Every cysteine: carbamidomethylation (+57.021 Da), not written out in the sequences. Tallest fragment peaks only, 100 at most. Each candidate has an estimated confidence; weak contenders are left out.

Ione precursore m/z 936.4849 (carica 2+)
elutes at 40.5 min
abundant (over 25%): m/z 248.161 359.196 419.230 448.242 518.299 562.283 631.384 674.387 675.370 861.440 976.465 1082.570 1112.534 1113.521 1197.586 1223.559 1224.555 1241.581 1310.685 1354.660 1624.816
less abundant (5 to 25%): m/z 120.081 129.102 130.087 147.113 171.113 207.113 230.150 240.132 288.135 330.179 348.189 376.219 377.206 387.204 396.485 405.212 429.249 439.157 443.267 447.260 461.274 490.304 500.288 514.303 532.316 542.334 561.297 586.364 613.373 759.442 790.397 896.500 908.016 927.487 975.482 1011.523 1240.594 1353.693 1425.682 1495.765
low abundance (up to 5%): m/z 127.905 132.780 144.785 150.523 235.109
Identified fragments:
120.081 → imm(F)
129.102 → y1-H2O
130.087 → y1-NH3
147.113 → y1
171.113 → b2
207.113 → int. SF-CO
230.150 → a3
235.109 → int. SF
240.132 → b3-H2O
248.161 → y2
359.196 → y3-H2O
377.206 → y3
387.204 → b4-H2O
405.212 → b4
419.230 → int. ASFL
439.157 → int. HDAD
448.242 → y4
461.274 → int. SFLL
490.304 → a5
500.288 → b5-H2O
518.299 → b5
562.283 → y5
613.373 → b6-H2O
631.384 → b6
675.370 → y6
759.442 → b7
790.397 → y7
861.440 → y8
896.500 → b8
927.487 → prec-H2O^2
976.465 → y9
1011.523 → b9
1082.570 → b10
1113.521 → y10
1197.586 → b11
1223.559 → y11-H2O
1224.555 → y11-NH3
1241.581 → y11
1310.685 → b12
1354.660 → y12
1495.765 → b14
1624.816 → b15
Plausible peptides:
- VASFLLQHDADINAQ(deam)TK (90%)
- VASFLLQHDADIN(deam)AQTK (10%)
Localization is not certain.
Modified residues: deamidation on Q15
Calculated mass: 1870.9425 Da
Precursor mass error: +6.8 ppm
Order taken from the database: V1-A2, S3-F4

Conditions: Taxon: Homo sapiens. Digest: trypsin. The method of fragmentation was HCD.